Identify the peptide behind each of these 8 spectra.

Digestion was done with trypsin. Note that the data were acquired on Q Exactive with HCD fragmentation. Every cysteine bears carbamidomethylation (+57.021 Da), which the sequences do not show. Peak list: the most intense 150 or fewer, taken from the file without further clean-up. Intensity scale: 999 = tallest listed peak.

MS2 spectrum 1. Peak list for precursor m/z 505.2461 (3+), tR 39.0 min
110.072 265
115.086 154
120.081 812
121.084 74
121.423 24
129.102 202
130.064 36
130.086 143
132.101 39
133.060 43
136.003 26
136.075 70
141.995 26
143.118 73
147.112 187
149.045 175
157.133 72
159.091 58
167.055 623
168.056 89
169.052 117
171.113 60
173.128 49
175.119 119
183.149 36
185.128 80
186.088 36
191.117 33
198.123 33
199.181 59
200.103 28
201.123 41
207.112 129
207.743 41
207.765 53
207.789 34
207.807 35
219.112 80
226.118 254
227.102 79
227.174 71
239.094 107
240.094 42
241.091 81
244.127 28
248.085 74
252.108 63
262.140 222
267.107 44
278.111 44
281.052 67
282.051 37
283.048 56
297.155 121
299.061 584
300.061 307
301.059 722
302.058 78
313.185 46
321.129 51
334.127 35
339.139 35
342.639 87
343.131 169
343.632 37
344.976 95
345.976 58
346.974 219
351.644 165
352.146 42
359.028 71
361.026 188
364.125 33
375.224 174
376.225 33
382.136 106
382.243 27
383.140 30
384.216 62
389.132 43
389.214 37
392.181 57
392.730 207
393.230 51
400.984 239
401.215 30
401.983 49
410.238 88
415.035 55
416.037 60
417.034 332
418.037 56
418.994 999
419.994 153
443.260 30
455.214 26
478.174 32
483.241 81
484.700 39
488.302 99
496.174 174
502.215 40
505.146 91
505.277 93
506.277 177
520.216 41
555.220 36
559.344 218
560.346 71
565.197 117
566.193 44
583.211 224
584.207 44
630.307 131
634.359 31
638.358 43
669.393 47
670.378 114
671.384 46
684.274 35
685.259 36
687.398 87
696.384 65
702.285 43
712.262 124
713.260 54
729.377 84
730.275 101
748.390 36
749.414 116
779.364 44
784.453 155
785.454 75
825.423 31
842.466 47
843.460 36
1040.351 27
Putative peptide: DEHNSFPQALLDK - 99%
Marked peaks:
mz,ion
110.072,imm(H)
120.081,imm(F)
121.084,imm(F) 13C
129.102,y1-18
130.086,y1-17
147.112,y1
244.127,y2-18
262.140,y2
297.155,internal PQA
313.185,internal QAL
321.129,internal HNS-18
339.139,internal HNS
364.125,b3-18
375.224,y3
376.225,y3 13C
382.136,b3
383.140,b3 13C
384.216,y7-17(2+)
392.730,y7(2+)
393.230,y7(2+) 13C
410.238,internal PQAL
478.174,b4-18
488.302,y4
496.174,b4
559.344,y5
560.346,y5 13C
565.197,b5-18
566.193,b5-17
583.211,b5
669.393,y6-18
670.378,y6-17
671.384,y6-17 13C
687.398,y6
702.285,a6
712.262,b6-18
713.260,b6-18 13C
730.275,b6
784.453,y7
785.454,y7 13C

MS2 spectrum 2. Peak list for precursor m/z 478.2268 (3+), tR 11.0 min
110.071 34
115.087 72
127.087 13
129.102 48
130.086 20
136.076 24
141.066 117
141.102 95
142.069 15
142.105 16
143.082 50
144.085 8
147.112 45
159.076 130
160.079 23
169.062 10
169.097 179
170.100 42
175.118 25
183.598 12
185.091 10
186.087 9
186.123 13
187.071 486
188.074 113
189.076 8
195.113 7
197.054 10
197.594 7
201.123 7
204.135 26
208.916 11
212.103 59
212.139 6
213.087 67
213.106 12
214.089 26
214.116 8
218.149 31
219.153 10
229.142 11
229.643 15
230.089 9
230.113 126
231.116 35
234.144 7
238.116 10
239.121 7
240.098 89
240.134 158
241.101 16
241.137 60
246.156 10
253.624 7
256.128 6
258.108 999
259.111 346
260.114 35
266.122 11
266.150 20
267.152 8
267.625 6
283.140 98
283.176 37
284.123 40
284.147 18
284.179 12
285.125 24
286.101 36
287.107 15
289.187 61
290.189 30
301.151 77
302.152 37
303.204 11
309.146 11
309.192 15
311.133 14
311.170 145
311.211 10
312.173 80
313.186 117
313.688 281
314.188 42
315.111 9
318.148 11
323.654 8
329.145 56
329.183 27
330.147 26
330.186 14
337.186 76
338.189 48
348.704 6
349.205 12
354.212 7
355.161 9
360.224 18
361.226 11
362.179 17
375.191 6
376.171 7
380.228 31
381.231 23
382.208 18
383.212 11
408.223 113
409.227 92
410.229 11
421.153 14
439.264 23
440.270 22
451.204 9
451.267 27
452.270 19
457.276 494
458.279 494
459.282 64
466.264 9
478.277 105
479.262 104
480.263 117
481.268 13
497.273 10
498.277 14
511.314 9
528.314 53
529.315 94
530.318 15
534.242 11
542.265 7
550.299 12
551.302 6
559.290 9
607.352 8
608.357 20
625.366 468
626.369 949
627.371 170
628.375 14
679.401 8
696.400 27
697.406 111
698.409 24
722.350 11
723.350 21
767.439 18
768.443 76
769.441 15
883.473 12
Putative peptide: HQQGTTGPCYVGK - 90%
Marked peaks:
mz,ion
110.071,imm(H)
129.102,y1-18
130.086,y1-17
136.076,imm(Y)
147.112,y1
186.123,y2-18
197.594,b3(2+)
204.135,y2
266.122,b2
267.625,b5-18(2+)
303.204,y3
318.148,b6-18(2+)
362.179,y6(2+)
376.171,b3-18
451.204,b4
466.264,y4
534.242,b5-18
723.350,y6

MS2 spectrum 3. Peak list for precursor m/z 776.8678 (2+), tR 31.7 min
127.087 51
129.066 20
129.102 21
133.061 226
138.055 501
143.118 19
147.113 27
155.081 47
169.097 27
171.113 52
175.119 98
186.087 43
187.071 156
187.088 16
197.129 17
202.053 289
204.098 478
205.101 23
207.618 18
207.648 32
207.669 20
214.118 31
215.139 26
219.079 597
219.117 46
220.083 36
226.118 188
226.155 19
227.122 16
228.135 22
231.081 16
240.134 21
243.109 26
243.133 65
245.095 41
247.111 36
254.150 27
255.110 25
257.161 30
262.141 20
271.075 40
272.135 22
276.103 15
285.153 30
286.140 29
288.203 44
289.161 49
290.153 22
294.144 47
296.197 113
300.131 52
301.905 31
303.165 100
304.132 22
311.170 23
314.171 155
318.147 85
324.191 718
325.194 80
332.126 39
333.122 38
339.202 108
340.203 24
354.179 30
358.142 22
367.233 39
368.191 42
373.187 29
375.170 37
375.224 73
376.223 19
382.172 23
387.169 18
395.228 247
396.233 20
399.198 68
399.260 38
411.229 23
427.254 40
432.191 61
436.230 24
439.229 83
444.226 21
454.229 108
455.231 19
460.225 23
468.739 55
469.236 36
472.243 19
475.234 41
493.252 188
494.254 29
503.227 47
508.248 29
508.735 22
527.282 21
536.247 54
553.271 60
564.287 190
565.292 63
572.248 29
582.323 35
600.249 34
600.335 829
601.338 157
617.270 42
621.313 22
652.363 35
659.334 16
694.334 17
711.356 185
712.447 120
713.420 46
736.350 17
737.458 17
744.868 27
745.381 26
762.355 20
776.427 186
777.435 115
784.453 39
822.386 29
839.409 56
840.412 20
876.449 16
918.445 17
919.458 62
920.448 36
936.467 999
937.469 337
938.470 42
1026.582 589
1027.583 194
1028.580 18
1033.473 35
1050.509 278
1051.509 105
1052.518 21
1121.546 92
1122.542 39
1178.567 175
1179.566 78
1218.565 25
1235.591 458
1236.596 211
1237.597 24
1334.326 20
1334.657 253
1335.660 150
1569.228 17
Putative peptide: AM(ox)VGGANPQFAGFNR - 99%
Marked peaks:
mz,ion
155.081,b2-64
175.119,y1
186.087,internal GGA
214.118,internal VGG
219.079,b2
220.083,b2 13C
243.109,internal GAN
254.150,b3-64
272.135,y2-17
285.153,internal VGGA
289.161,y2
290.153,a3
300.131,internal GGAN
304.132,internal M(ox)VG
311.170,b4-64
318.147,b3
368.191,b5-64
373.187,internal PQF
375.170,b4
432.191,b5
436.230,y3
439.229,b6-64
444.226,internal PQFA
460.225,y8-17(2+)
468.739,y8(2+)
469.236,y8(2+) 13C
475.234,a6
493.252,y4
494.254,y4 13C
503.227,b6
553.271,b7-64
564.287,y5
565.292,y5 13C
600.249,b7-17
617.270,b7
694.334,y6-17
711.356,y6
744.868,parent-64(2+)
822.386,y7-17
839.409,y7
840.412,y7 13C
936.467,y8
937.469,y8 13C
938.470,y8 13C2
1050.509,y9
1051.509,y9 13C
1052.518,y9 13C2
1121.546,y10
1122.542,y10 13C
1178.567,y11
1179.566,y11 13C
1218.565,y12-17
1235.591,y12
1236.596,y12 13C
1237.597,y12 13C2
1334.657,y13
1335.660,y13 13C

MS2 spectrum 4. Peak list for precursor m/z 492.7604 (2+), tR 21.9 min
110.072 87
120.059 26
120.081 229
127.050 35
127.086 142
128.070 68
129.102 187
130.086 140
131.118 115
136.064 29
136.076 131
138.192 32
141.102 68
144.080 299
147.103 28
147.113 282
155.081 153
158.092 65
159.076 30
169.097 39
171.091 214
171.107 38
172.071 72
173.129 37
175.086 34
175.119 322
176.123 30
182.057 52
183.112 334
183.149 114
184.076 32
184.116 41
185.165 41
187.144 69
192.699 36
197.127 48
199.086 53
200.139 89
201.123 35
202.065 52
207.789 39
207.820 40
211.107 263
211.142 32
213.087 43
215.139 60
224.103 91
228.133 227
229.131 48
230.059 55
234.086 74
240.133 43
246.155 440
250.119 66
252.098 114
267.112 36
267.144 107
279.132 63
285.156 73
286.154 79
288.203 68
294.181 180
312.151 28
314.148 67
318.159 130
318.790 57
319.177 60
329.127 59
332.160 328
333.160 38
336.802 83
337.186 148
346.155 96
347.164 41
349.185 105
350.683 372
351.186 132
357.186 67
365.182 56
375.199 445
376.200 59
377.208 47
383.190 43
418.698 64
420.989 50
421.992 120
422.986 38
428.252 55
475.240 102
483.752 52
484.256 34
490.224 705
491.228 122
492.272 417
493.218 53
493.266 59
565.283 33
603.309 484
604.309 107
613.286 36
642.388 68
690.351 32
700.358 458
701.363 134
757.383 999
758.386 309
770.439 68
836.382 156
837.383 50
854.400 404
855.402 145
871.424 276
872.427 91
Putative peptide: LNGPLDEAR - 99%
Marked peaks:
mz,ion
127.086,internal GP-28
155.081,internal GP
158.092,y1-17
172.071,internal NG
175.119,y1
176.123,y1 13C
183.149,internal PL-28
200.139,a2
211.107,b2-17
211.142,internal PL
228.133,b2
229.131,y2-17
246.155,y2
267.144,b3-18
285.156,b3
350.683,y6(2+)
351.186,y6(2+) 13C
357.186,y3-18
365.182,b4-17
375.199,y3
376.200,y3 13C
383.190,internal GPLD
483.752,parent-18(2+)
484.256,parent-18(2+) 13C
490.224,y4
491.228,y4 13C
603.309,y5
604.309,y5 13C
700.358,y6
701.363,y6 13C
757.383,y7
758.386,y7 13C
854.400,y8-17
855.402,y8-17 13C
871.424,y8
872.427,y8 13C

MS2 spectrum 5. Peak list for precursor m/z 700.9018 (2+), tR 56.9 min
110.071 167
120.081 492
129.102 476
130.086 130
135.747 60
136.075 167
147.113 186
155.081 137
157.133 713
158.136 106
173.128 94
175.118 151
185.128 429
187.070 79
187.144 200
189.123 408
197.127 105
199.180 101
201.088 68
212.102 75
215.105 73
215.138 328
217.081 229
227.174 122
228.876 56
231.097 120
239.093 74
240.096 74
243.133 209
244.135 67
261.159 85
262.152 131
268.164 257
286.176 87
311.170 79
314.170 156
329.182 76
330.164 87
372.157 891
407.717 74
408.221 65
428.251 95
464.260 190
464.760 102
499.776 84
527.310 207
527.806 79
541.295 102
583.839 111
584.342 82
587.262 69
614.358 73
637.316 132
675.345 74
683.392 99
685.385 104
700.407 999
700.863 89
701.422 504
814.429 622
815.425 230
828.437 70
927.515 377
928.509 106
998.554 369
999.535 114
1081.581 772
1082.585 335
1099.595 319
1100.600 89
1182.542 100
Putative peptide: KVAEVSAELATILG - 99%
Marked peaks:
mz,ion
189.123,y2
268.164,internal LAT-18
286.176,internal LAT
314.170,internal AEL
407.717,b8(2+)
408.221,b8(2+) 13C
428.251,b4
464.260,b9(2+)
464.760,b9(2+) 13C
499.776,b10(2+)
527.310,b5
541.295,b11-18(2+)
614.358,b6
685.385,b7
814.429,b8
815.425,b8 13C
927.515,b9
998.554,b10
1081.581,b11-18
1082.585,b11-18 13C
1099.595,b11
1100.600,b11 13C

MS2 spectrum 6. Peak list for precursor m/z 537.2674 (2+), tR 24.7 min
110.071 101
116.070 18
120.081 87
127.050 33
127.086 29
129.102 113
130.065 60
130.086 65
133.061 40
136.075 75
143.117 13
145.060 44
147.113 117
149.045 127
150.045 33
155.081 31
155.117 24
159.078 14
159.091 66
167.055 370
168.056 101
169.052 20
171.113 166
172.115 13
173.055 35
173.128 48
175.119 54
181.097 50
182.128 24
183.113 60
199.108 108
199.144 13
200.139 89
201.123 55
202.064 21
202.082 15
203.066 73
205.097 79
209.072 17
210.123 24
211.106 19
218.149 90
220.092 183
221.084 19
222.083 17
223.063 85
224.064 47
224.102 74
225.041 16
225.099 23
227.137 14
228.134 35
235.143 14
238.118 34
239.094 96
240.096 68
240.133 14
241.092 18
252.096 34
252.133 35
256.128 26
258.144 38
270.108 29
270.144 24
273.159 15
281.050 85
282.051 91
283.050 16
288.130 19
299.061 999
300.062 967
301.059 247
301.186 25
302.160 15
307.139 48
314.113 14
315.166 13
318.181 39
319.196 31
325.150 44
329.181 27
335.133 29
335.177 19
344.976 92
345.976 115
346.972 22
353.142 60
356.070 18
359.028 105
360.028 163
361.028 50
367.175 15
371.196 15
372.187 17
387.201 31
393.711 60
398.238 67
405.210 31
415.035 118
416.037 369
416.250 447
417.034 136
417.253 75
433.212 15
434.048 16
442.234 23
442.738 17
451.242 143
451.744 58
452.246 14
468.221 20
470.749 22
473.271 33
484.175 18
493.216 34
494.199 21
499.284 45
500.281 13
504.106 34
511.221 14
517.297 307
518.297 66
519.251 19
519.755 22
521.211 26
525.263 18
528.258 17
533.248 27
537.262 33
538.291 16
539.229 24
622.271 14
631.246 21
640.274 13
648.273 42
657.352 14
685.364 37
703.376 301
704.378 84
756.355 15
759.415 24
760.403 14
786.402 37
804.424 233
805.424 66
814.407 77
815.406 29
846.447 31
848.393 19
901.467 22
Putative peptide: DGPTWTPTAK - 99%
Marked peaks:
mz,ion
129.102,y1-18
130.086,y1-17
145.060,a2
147.113,y1
159.091,imm(W)
173.055,b2
200.139,y2-18
201.123,y2-17
218.149,y2
238.118,internal GPT-18
252.096,b3-18
252.133,internal PTA-18
256.128,internal GPT
270.108,b3
270.144,internal PTA
301.186,y3-18
319.196,y3
353.142,b4-18
393.711,y7-18(2+)
398.238,y4-18
416.250,y4
417.253,y4 13C
442.234,y8-18(2+)
442.738,y8-18(2+) 13C
451.242,y8(2+)
451.744,y8(2+) 13C
452.246,y8(2+) 13C2
470.749,y9-18(2+)
499.284,y5-18
517.297,y5
518.297,y5 13C
528.258,parent-18(2+)
537.262,parent(2+)
539.229,b5-18
640.274,b6-18
685.364,y6-18
703.376,y6
704.378,y6 13C
804.424,y7
805.424,y7 13C

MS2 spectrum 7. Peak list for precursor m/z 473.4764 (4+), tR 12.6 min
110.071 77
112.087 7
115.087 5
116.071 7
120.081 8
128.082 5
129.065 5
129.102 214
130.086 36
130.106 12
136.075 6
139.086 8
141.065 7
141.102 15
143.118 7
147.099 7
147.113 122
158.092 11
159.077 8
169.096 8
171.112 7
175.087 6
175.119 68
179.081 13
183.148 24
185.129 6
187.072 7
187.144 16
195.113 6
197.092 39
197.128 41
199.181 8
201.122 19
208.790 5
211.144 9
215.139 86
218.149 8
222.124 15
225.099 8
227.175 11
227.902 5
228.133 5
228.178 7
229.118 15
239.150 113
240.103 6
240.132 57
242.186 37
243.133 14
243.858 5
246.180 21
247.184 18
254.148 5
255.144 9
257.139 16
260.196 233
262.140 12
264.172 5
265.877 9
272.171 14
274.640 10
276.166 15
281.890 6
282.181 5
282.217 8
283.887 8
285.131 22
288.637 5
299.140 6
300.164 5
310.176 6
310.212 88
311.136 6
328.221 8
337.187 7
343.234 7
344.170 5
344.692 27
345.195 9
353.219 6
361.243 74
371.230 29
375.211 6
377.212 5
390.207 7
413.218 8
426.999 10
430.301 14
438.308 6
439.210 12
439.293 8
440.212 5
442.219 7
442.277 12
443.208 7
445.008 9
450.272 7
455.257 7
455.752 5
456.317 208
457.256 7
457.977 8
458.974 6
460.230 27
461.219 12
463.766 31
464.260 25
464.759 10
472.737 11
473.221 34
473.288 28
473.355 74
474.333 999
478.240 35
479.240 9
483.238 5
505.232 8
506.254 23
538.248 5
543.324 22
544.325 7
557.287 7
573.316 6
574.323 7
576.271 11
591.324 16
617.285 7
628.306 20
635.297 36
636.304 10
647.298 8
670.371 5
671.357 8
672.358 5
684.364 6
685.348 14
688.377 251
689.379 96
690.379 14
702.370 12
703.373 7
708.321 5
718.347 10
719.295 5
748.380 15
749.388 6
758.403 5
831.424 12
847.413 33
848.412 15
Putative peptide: HFPGHGSTSTDSHTGLPR - 90%
Marked peaks:
mz,ion
110.071,imm(H)
112.087,imm(R-17)
120.081,imm(F)
158.092,y1-17
175.119,y1
255.144,y2-17
257.139,a2
272.171,y2
285.131,b2
288.637,b5(2+)
375.211,y7-18(2+)
439.210,b4
440.212,b4 13C
442.277,y4
483.238,y9-18(2+)
505.232,b10(2+)
543.324,y5
544.325,y5 13C
576.271,b5

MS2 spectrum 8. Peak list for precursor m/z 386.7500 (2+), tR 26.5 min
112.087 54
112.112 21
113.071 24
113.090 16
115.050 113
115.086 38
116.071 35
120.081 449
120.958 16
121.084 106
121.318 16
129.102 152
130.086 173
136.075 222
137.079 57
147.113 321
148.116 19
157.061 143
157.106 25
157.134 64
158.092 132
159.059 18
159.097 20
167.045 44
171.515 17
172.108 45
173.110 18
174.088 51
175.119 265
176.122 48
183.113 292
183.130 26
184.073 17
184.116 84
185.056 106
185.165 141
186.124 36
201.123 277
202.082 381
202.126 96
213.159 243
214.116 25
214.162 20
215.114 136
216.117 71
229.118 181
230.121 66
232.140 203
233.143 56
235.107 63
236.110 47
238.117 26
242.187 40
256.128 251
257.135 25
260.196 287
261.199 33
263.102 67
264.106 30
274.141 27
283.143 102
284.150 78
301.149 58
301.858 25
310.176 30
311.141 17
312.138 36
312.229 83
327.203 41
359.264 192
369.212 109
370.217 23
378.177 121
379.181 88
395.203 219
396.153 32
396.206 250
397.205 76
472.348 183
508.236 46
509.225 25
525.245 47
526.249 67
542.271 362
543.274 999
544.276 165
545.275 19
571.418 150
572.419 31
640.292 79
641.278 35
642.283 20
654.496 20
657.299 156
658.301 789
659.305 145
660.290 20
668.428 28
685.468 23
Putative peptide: SNVLVLK - 99%
Marked peaks:
mz,ion
129.102,y1-18
130.086,y1-17
147.113,y1
148.116,y1 13C
174.088,a2
184.073,b2-18
185.056,b2-17
202.082,b2
242.187,y2-18
260.196,y2
261.199,y2 13C
283.143,b3-18
301.149,b3
312.229,internal VLV
327.203,internal NVL
359.264,y3
472.348,y4
571.418,y5
572.419,y5 13C
668.428,y6-17
685.468,y6